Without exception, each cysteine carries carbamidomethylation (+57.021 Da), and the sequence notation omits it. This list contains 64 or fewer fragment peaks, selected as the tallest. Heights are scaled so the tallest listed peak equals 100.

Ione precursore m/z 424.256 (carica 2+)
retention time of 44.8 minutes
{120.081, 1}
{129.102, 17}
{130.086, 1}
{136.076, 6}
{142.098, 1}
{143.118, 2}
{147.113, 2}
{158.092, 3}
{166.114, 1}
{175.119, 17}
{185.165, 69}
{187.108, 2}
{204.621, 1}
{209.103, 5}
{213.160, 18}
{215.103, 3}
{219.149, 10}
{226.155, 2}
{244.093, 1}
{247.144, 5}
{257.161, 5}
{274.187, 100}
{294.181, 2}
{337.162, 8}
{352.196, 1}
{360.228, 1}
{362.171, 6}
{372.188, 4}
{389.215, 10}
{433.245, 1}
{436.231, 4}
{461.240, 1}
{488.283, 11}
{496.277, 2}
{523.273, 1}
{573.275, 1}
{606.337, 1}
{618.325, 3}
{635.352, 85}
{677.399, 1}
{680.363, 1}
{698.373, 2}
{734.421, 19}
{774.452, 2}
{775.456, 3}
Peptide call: IVFVDVR (prob. 0.99)
Mods: none; Molecular formula: C40H66N10O10; Bond coverage: 6 of 6; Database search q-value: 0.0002; Protein: Lipopolysaccharide biosynthesis protein RffA (rffA, A0AA86DYR3); Protein positions: 95-101; Precursor neutral mass: 846.497 Da
Fragment matches: 175.119 y1, 274.187 y2, 389.215 y3, 488.283 y4, 635.352 y5, 734.421 y6, 213.160 b2, 360.228 b3, 158.092 y1-NH3, 257.161 y2-NH3, 372.188 y3-NH3, 618.325 y5-NH3, 185.165 a2, 187.108 int VD-CO, 215.103 int VD, 219.149 int VF-CO, 247.144 int VF, 362.171 int FVD, 461.240 int VFVD, 120.081 Imm-F

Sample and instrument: The study's record names Sulfurospirillum multivorans and Sulfurospirillum cavolei NBRC 109482. Sample details: material: cells; extract: crude extract, short SDS gel cleanup. Digestion enzyme: trypsin. The instrument was Orbitrap Fusion, and the fragmentation method was HCD.